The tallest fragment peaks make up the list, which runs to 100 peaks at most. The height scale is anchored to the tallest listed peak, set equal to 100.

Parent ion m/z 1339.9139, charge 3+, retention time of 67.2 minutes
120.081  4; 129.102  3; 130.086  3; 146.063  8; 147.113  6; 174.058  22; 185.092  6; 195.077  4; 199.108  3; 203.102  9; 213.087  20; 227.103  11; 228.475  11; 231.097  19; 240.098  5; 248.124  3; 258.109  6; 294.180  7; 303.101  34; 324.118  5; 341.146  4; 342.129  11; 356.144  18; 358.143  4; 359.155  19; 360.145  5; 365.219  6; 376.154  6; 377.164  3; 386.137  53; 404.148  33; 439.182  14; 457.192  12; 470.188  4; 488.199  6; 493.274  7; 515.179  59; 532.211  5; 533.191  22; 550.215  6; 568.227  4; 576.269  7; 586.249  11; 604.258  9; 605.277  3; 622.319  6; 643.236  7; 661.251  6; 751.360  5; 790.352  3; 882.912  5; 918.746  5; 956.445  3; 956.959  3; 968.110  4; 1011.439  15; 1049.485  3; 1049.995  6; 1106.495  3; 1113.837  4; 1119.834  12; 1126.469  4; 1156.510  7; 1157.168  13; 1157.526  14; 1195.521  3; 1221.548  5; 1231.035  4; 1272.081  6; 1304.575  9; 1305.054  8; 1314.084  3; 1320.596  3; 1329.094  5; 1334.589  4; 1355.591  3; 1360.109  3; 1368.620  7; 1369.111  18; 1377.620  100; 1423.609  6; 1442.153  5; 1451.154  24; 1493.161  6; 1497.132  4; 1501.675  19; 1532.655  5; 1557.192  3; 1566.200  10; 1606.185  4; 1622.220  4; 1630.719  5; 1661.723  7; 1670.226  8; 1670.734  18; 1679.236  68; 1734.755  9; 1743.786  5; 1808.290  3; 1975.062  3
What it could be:
1) (ac)-METEQPEETFPNTETNGEFGKRPAEDMEEEQAFK, very strong
Cleavages seen: 27 of 33
Organism: Homo sapiens
Peak labels: 1377.620 -> y24++; 1679.236 -> y29++; 515.179 -> b4-H2O; 386.137 -> b3-H2O; 303.101 -> b2; 404.148 -> b3; 1451.154 -> y25++; 174.058 -> b1; 533.191 -> b4; 213.087 -> ET-H2O internal; 231.097 -> ET internal; 359.155 -> TEQ internal; 1501.675 -> y26++; 1670.734 -> y29-NH3++; 356.144 -> PEE internal; 1369.111 -> y24-NH3++; 1011.439 -> y8; 457.192 -> PEET internal; 227.103 -> PE internal; 1566.200 -> y27++; 203.102 -> ET-CO internal; 1734.755 -> y30-NH3++; 604.258 -> PEETF internal; 146.063 -> a1; 1670.226 -> y29-H2O++; 1368.620 -> y24-H2O++; 493.274 -> y4; 643.236 -> b5-H2O; 294.180 -> y2; 622.319 -> y5; 365.219 -> y3; 1272.081 -> y22++; 376.154 -> a3; 488.199 -> ETEQ internal; 1423.609 -> y12; 661.251 -> b5; 258.109 -> EQ internal; 147.113 -> y1; 1049.995 -> y18++ iso1; 1493.161 -> y26-NH3++; 751.360 -> y6; 1221.548 -> y21++; 1630.719 -> y28++; 240.098 -> EQ-H2O internal; 1442.153 -> y25-H2O++; 882.912 -> y15++; 1329.094 -> y23++; 120.081 -> immonium F; 1622.220 -> y28-NH3++; 341.146 -> TEQ-H2O internal; 1126.469 -> y9; 790.352 -> y13++; 1106.495 -> y19++; 130.086 -> y1-NH3; 1049.485 -> y18++; 1557.192 -> y27-H2O++; 129.102 -> y1-H2O; 956.445 -> y16++; 199.108 -> PE-CO internal; 1320.596 -> y23-NH3++

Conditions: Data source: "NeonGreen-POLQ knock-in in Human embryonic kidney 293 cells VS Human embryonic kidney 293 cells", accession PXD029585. Sample origin: Homo sapiens. The sample: strain: HEK-293T; material: nuclear extract; extract: mNeonGreen-Trap immunoprecipitation. Proteins were proteolysed with trypsin. Spectra were recorded on Orbitrap Exploris 480 using HCD fragmentation.